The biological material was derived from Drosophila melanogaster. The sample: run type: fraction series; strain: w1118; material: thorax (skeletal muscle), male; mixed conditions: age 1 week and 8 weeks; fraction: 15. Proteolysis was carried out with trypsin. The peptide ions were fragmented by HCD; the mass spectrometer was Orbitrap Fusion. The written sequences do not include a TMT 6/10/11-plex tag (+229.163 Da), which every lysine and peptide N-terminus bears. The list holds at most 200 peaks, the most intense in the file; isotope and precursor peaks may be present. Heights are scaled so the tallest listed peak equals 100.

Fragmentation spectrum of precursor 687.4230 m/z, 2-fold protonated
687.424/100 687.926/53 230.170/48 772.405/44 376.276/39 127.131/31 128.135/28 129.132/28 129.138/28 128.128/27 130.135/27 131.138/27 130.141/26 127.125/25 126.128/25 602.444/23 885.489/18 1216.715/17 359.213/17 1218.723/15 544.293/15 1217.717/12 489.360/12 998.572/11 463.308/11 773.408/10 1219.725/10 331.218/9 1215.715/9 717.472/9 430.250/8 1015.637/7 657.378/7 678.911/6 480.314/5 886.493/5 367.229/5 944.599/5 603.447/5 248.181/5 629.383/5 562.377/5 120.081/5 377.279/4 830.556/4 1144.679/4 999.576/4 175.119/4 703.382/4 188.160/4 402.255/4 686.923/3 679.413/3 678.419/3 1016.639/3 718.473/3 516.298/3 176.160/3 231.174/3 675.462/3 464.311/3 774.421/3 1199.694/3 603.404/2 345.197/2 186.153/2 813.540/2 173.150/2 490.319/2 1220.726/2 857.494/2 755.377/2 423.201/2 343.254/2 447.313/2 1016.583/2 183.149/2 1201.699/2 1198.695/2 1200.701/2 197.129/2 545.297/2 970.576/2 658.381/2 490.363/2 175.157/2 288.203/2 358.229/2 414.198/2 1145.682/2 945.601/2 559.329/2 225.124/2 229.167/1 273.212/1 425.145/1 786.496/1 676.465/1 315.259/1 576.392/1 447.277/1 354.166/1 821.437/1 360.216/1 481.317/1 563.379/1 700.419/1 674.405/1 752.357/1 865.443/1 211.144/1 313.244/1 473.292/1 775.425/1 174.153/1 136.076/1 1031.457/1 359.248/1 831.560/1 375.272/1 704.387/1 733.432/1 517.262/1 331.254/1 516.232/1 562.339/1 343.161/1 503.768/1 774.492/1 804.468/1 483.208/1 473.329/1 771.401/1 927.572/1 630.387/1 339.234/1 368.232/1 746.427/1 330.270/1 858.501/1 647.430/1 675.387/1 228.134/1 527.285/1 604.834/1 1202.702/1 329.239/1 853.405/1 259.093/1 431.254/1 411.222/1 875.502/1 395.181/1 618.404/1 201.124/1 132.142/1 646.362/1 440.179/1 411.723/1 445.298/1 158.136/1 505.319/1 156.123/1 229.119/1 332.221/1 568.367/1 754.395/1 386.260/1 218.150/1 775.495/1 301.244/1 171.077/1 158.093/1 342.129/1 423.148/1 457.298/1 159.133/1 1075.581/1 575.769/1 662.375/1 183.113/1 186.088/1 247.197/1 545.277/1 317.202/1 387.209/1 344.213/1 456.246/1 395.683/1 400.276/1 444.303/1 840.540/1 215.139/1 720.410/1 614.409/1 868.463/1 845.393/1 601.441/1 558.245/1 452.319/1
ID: EANLDLIK, probability 99%
Molecular formula: C56[13C]8H110N12[15N]2O18
Monoisotopic mass: 1372.8332 Da
Precursor mass error: -1.2 ppm
Backbone bonds with an ion: 7 of 7
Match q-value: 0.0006
Measured neutral mass: 1372.831 Da
What each peak is:
ion	m/z
reporter	126.13
reporter	127.13
reporter	127.13
reporter	128.13
reporter	128.14
reporter	129.13
reporter	129.14
reporter	130.14
reporter	130.14
reporter	131.14
reporter 13C	132.14
internal AN-CO	158.09
internal AN	186.09
internal LD-CO	201.12
internal NL	228.13
internal LD	229.12
intact tag	230.17
intact tag 13C	231.17
a1	331.22
a1 13C	332.22
internal NLD	343.16
b1	359.21
y1-NH3	359.25
b1 13C	360.22
y1	376.28
y1 13C	377.28
a2	402.26
internal ANLD	414.20
b2	430.25
b2 13C	431.25
internal NLDL	456.25
y2	489.36
y2 13C	490.36
a3	516.30
b3	544.29
b3 13C	545.30
y3	602.44
y3 13C	603.45
a4	629.38
a4 13C	630.39
b4	657.38
b4 13C	658.38
precursor-H2O++	678.42
precursor-NH3++	678.91
precursor-NH3++ 13C	679.41
precursor++	687.42
precursor++ 13C	687.93
y4	717.47
y4 13C	718.47
b5-H2O	754.40
b5-NH3	755.38
b5	772.41
b5 13C	773.41
y5	830.56
y5 13C	831.56
a6	857.49
a6 13C	858.50
b6-NH3	868.46
b6	885.49
b6 13C	886.49
y6-NH3	927.57
y6	944.60
y6 13C	945.60
a7	970.58
b7	998.57
b7 13C	999.58
y7	1015.64
y7 13C	1016.64